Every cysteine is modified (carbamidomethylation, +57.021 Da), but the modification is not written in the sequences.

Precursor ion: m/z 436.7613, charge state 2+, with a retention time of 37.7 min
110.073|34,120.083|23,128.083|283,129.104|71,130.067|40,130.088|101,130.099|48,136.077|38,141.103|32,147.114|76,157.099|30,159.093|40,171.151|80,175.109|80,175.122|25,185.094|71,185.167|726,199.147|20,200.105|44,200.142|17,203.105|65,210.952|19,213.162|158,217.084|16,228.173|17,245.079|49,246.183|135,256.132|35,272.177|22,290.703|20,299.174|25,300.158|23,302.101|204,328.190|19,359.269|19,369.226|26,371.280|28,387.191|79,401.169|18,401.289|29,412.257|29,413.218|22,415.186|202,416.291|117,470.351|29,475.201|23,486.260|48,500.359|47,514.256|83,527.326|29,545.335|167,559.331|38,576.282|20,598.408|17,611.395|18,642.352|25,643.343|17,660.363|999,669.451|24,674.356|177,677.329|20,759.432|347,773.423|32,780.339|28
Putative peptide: LVDEGLVK, 0.99
PTMs: none
Elemental formula: C39H69N9O13
Theoretical neutral mass: 871.5015 Da
Cleavages seen: 7 of 7
Observed mass: 871.508 Da
Residues the ladder does not order: none
Fragment assignments: 129.10 -> y1-H2O, 130.09 -> y1-NH3, 147.11 -> y1, 185.17 -> a2, 213.16 -> b2, 217.08 -> internal DE-CO, 228.17 -> y2-H2O, 245.08 -> internal DE, 246.18 -> y2, 300.16 -> internal EGL, 302.10 -> internal DEG, 328.19 -> b3, 359.27 -> y3, 401.17 -> internal VDEG, 415.19 -> internal DEGL, 416.29 -> y4, 486.26 -> a5, 514.26 -> b5, 527.33 -> y5-H2O, 545.34 -> y5, 642.35 -> y6-H2O, 643.34 -> y6-NH3, 660.36 -> y6, 759.43 -> y7

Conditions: The biological material was derived from Homo sapiens. Fragmentation type: HCD.